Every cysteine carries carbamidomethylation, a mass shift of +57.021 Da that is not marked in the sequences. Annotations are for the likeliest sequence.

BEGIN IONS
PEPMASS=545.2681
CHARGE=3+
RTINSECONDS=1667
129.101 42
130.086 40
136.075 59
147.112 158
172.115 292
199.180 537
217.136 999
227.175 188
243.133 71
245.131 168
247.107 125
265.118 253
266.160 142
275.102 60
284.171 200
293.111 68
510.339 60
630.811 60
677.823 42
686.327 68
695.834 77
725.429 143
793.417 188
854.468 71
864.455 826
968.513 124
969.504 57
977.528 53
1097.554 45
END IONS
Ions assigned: 217.14 -> a2; 199.18 -> int. LL-28; 265.12 -> int. EY-28; 284.17 -> y2; 227.18 -> int. LL; 245.13 -> b2; 147.11 -> y1; 725.43 -> y6; 266.16 -> y2-18; 968.51 -> y8; 243.13 -> int. IE; 854.47 -> y7; 686.33 -> y11-18(2+); 293.11 -> int. EY; 630.81 -> y10(2+); 510.34 -> y4; 275.10 -> int. EY-18; 136.08 -> Y immonium; 1097.55 -> y9; 129.10 -> y1-18; 130.09 -> y1-17
Peptide: MIEYENESQLLHK - confident
Molecular formula: C71H112N18O24S; Mass error: +0.4 ppm; Bonds covered: 9 of 12; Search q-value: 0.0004; Organism: Nezara viridula; Neutral mass: 1632.782 Da

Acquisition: Organism of origin: Nezara viridula. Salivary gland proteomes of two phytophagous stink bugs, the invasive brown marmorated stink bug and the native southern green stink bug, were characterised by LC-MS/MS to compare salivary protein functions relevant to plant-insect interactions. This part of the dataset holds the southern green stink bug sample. The protease used was trypsin. Measured on Q Exactive Plus.